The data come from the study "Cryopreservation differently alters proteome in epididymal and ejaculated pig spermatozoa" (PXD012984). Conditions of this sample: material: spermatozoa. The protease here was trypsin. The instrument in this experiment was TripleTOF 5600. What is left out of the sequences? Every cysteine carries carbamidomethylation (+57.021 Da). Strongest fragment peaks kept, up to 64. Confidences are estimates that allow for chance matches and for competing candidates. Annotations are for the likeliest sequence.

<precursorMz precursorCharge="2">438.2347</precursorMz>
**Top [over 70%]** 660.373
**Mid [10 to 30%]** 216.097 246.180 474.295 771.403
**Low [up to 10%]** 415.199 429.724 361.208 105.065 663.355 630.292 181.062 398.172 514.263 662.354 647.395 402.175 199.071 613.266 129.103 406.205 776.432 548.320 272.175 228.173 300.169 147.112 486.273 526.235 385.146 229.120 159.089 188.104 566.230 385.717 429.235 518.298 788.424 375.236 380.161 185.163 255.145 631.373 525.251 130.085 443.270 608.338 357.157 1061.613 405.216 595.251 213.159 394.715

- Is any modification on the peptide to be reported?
  None.

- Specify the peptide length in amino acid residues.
  7 amino acid residues.

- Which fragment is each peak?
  {"129.103": "y1-H2O", "130.085": "y1-NH3", "147.112": "y1", "159.089": "immonium W", "188.104": "a2", "199.071": "b2-NH3", "216.097": "b2", "229.120": "LD internal", "246.180": "y2", "272.175": "WL-CO internal", "300.169": "WL internal", "361.208": "y3", "385.146": "b3-NH3", "385.717": "y6-H2O++", "394.715": "y6++", "402.175": "b3", "415.199": "WLD internal", "429.235": "prec-H2O++", "429.724": "prec-NH3++", "474.295": "y4", "514.263": "WLDV internal", "613.266": "b5-NH3", "630.292": "b5", "660.373": "y5", "771.403": "y6-NH3", "788.424": "y6"}

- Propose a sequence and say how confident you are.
  SQWLDVK, probability 99%

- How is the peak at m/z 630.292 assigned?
  Ion: b5. m/z: 630.292. Corresponds to the first 5 residues (SQWLD), charge 1+.

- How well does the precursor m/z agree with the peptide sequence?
  Taking 438.2347 as the calculated m/z, the error equals 0.0 ppm.

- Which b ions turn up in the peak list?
  b2, b3 and b5.